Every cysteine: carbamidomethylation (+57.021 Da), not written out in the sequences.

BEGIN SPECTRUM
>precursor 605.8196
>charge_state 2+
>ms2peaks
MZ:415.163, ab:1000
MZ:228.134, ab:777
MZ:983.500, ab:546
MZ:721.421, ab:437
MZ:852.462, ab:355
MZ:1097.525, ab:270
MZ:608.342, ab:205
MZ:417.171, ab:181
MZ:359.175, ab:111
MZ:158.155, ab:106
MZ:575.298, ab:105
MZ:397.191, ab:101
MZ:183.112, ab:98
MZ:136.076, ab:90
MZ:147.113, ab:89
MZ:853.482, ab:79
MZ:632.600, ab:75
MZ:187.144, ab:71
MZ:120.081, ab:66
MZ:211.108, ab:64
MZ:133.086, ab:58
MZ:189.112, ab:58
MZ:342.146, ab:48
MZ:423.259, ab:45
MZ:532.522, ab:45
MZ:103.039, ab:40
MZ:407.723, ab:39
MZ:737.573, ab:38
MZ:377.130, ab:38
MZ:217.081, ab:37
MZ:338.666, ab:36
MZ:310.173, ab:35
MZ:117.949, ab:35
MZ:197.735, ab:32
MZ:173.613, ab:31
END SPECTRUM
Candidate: INMMLANLYK
Match probability: 99%
Modifications: none
Molecular formula: C54H91N13O14S2
Precursor error: -0.3 ppm
Share of listed intensity explained: 52%
Cleavages seen: 7 of 9
Source protein: Anaphase-promoting complex subunit 7 (ANAPC7, Q9UJX3)
Location: 137-146
Species: Homo sapiens
Measured neutral mass: 1209.625 Da
Ions assigned: Imm-Y at 136.08, y1 at 147.11, b2-NH3 at 211.11, b2 at 228.13, y2 at 310.17, b3-NH3 at 342.15, b3 at 359.18, internal NMM at 377.13, y3 at 423.26, y5 at 608.34, y6 at 721.42, y7 at 852.46, y8 at 983.50

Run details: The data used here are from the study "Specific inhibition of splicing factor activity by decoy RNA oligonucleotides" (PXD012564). The sample is from Homo sapiens. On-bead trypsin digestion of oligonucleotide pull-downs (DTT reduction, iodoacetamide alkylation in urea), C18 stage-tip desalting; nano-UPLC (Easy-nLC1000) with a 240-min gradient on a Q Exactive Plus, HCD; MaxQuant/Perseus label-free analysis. Experimental condition: strain: HEK293; material: nuclear extract; extract: biotinylated RNA oligonucleotide pull-down. Digested with trypsin. Fragments with a clear isotope pattern were recalculated as singly charged ions.